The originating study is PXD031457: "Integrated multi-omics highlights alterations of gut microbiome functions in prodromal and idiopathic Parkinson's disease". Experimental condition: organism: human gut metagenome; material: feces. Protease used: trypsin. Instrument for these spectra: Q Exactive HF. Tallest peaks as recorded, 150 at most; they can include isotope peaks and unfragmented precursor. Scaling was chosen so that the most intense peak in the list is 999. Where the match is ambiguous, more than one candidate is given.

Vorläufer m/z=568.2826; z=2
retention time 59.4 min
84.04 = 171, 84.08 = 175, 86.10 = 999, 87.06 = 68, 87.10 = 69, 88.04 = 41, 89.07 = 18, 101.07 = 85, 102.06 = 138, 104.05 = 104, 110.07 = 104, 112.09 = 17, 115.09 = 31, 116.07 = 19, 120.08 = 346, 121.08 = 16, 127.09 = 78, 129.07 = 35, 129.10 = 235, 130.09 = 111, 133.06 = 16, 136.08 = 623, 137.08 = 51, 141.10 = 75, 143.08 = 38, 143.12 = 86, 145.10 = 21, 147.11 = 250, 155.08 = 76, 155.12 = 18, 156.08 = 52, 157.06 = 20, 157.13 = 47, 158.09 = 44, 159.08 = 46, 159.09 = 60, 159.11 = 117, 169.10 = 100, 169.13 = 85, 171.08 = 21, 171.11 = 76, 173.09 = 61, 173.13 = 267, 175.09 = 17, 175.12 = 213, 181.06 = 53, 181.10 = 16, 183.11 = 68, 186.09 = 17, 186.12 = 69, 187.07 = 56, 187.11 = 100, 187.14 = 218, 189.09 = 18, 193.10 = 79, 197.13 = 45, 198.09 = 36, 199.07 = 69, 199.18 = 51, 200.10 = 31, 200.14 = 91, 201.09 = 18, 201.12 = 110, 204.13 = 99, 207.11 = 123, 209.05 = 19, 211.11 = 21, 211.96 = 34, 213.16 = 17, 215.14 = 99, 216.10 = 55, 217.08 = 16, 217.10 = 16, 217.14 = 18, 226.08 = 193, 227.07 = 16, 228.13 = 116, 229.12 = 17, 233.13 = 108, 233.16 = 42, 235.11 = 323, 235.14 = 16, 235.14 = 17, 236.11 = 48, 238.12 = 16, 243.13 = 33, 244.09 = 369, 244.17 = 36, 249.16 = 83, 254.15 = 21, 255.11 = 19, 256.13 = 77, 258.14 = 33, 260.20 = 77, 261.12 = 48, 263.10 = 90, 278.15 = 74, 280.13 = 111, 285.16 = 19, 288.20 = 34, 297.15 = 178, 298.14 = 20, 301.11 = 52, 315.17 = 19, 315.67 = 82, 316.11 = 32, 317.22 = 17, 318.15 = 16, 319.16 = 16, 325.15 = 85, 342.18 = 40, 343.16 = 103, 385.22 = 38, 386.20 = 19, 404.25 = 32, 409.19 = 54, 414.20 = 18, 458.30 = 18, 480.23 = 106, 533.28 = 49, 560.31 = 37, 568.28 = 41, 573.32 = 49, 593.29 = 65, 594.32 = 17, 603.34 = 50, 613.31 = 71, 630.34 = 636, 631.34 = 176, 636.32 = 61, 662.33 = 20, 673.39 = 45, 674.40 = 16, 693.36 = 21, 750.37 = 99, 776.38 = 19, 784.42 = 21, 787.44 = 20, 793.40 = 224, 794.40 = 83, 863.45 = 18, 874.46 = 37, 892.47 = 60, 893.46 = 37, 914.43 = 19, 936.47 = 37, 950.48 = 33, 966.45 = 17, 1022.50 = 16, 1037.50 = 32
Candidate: ENVYPMNIR, secure
Mods: none | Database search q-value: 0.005 | Order not fixed by the main ion series: E1-N2, M6-N7
Matched peaks:
m/z 175.12: y1
m/z 288.20: y2
m/z 533.28: y4
m/z 630.34: y5
m/z 315.67: y5^2
m/z 793.40: y6
m/z 892.47: y7
m/z 244.09: b2
m/z 343.16: b3
m/z 158.09: y1-17
m/z 385.22: y3-17
m/z 613.31: y5-17
m/z 776.38: y6-17
m/z 226.08: b2-18
m/z 227.07: b2-17
m/z 325.15: b3-18
m/z 102.06: a1
m/z 216.10: a2
m/z 315.17: a3
m/z 568.28: prec^2
m/z 84.04: E-18 immonium
m/z 86.10: L/I immonium
m/z 87.06: N immonium
m/z 104.05: M immonium
m/z 112.09: R-17 immonium
m/z 136.08: Y immonium
m/z 87.10: L/I immonium+i
m/z 137.08: Y immonium+i
m/z 217.10: a2+i
m/z 631.34: y5+i
Likely interfering peptide: LGGSAFAQSLGK, 2+, precursor 568.31. Ions: y1 147.11, b2 171.11, y2 204.13, b3 228.13, y3 317.22, b5 386.20, y4 404.25, y6 603.34